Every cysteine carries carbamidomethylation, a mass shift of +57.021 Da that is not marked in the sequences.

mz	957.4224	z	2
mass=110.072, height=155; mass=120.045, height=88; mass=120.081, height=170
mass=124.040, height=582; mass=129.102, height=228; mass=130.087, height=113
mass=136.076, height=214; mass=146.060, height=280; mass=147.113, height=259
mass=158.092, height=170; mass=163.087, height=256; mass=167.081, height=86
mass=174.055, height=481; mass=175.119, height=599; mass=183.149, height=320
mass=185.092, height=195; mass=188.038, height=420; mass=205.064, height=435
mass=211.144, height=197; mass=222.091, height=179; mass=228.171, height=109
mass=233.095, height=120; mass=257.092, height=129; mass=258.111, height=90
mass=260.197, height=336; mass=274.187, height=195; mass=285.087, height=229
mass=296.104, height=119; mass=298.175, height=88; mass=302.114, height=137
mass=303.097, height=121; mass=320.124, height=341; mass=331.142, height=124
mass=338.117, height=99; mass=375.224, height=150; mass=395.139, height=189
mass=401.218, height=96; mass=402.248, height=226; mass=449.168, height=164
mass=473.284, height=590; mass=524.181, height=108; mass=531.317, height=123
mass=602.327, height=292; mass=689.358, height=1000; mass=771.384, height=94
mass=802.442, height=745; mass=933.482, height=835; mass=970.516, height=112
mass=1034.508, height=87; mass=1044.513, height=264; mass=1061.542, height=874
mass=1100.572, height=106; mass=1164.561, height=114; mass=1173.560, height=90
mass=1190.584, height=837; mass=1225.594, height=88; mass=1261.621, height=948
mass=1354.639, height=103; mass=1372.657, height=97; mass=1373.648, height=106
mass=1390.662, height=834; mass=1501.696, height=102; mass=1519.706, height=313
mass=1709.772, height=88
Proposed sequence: GM[+15.9949]W[+3.9949]EEAEQMLSEAQVR (highly likely)
Mods: oxidation on M2 and oxidation to kynurenine on W3
Theoretical neutral mass: 1912.8295 Da
Precursor error: +0.4 ppm
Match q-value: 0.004
Measured neutral mass: 1912.830 Da
Order not fixed by the main ion series: G1-M2
Marked peaks:
mass=110.072, height=155 "?"; mass=120.045, height=88 "?"; mass=120.081, height=170 "?"
mass=124.040, height=582 "?"; mass=129.102, height=228 "?"; mass=130.087, height=113 "?"
mass=136.076, height=214 "?"; mass=146.060, height=280 "?"; mass=147.113, height=259 "?"
mass=158.092, height=170 "y1-NH3"; mass=163.087, height=256 "?"; mass=167.081, height=86 "?"
mass=174.055, height=481 "?"; mass=175.119, height=599 "y1"; mass=183.149, height=320 "?"
mass=185.092, height=195 "?"; mass=188.038, height=420 "?"; mass=205.064, height=435 "b2"
mass=211.144, height=197 "?"; mass=222.091, height=179 "?"; mass=228.171, height=109 "?"
mass=233.095, height=120 "?"; mass=257.092, height=129 "?"; mass=258.111, height=90 "?"
mass=260.197, height=336 "?"; mass=274.187, height=195 "y2"; mass=285.087, height=229 "?"
mass=296.104, height=119 "?"; mass=298.175, height=88 "?"; mass=302.114, height=137 "W[+3.9949]E-H2O internal"
mass=303.097, height=121 "?"; mass=320.124, height=341 "W[+3.9949]E internal"; mass=331.142, height=124 "b3-CH4SO"
mass=338.117, height=99 "M[+15.9949]W[+3.9949] internal"; mass=375.224, height=150 "?"; mass=395.139, height=189 "b3"
mass=401.218, height=96 "?"; mass=402.248, height=226 "y3"; mass=449.168, height=164 "W[+3.9949]EE internal"
mass=473.284, height=590 "y4"; mass=524.181, height=108 "b4"; mass=531.317, height=123 "?"
mass=602.327, height=292 "y5"; mass=689.358, height=1000 "y6"; mass=771.384, height=94 "?"
mass=802.442, height=745 "y7"; mass=933.482, height=835 "y8"; mass=970.516, height=112 "?"
mass=1034.508, height=87 "?"; mass=1044.513, height=264 "y9-NH3"; mass=1061.542, height=874 "y9"
mass=1100.572, height=106 "?"; mass=1164.561, height=114 "?"; mass=1173.560, height=90 "y10-NH3"
mass=1190.584, height=837 "y10"; mass=1225.594, height=88 "?"; mass=1261.621, height=948 "y11"
mass=1354.639, height=103 "?"; mass=1372.657, height=97 "y12-H2O"; mass=1373.648, height=106 "y12-NH3"
mass=1390.662, height=834 "y12"; mass=1501.696, height=102 "y13-H2O"; mass=1519.706, height=313 "y13"
mass=1709.772, height=88 "y14"

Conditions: Organisms in this study: Spodoptera frugiperda and Trichoplusia ni. The sample: strain: Sf21; material: cells; extract: tryptic peptides, high pH reversed-phase prefractionated; method: MaxQuant Andromeda peak list, HCD FTMS. The digest was prepared with trypsin. Processing: isotope clusters collapsed and converted to charge 1; other peaks left as measured.